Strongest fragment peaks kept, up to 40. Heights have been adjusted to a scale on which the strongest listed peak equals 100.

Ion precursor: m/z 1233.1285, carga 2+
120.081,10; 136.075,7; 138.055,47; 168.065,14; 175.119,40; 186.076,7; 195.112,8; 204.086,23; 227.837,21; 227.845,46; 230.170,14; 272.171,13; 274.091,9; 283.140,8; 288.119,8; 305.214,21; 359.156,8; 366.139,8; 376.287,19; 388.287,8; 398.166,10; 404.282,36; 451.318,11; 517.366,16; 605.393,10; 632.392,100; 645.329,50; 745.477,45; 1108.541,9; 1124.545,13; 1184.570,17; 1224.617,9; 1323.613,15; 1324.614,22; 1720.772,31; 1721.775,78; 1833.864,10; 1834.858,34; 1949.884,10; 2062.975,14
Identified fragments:
632.392 b3
645.329 y5
745.477 b4
175.119 y1
404.282 b1
1720.772 y15
1324.614 y11 iso1
305.214 intact tag
376.287 a1
517.366 b2
1323.613 y11
398.166 int. PGQD
1833.864 y16
120.081 Imm-F
1224.617 precursor-NH3++
283.140 int. PGQ
Proposed sequence: (tmtpro)-VLDIPGQDSETVFDIQNDR (confidence 90%)
Mass error: +0.7 ppm; Bonds covered: 7 of 18; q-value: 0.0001; Protein: Serine/threonine-protein kinase N2 (PKN2, Q16513); Position in protein: 595-613; Observed mass: 2464.242 Da; Order taken from the database: P5-D8, S9-D14, I15-D18

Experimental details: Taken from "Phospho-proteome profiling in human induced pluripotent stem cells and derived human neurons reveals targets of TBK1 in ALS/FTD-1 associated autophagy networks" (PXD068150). The sample under study is from Homo sapiens. The study identifies TBK1 phosphorylation targets linked to ALS/FTD by comparing isogenic induced pluripotent stem cell lines with different TBK1 genotypes, both as proliferating stem cells and as induced excitatory neurons. Samples were multiplexed with TMTpro 18-plex labels and analysed by phosphoproteomics normalised to protein abundance. Sample conditions: method: TMTpro 18-plex, Orbitrap HCD MS2. Digested with trypsin. Fragment ions were generated by HCD.